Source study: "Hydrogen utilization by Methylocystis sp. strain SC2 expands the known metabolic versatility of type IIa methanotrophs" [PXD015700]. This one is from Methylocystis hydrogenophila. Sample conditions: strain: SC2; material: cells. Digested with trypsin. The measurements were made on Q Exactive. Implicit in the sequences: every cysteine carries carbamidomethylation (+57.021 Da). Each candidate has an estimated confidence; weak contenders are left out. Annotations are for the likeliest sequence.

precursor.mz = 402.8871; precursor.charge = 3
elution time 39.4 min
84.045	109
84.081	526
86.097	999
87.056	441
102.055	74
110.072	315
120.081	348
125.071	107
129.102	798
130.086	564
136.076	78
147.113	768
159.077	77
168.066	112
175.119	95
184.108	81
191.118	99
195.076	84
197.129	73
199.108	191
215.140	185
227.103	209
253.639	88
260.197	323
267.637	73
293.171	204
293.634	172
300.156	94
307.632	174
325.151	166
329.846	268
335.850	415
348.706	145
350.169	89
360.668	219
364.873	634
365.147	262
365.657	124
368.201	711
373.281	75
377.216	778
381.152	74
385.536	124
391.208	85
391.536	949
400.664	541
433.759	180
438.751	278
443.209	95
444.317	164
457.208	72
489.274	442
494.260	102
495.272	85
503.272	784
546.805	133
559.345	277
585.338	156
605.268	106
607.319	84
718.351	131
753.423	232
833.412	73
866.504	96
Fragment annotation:
ion	m/z
Imm-L/I	86.097
y1-H2O	129.102
y7++	377.216
y1	147.113
y10+++	364.873
y1-NH3	130.086
Imm-K-NH3	84.081
y9-H2O++	489.274
a1	87.056
y2	260.197
Imm-H	110.072
y5	559.345
y7	753.423
y8++	433.759
y4	444.317
y6++	348.706
y10++	546.805
Imm-E-H2O	84.045
y8	866.504
internal EIG	300.156
b2-NH3	195.076
a2	184.108
y3	373.281
internal GHDA	381.152
Imm-E	102.055
Putative IDs: {"NPEIGHDAILK": "secure"}
Modifications: none; Elemental formula: C53H87N15O17; Precursor mass error: -0.8 ppm; Cleavages seen: 9 of 10; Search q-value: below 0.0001; Observed mass: 1205.639 Da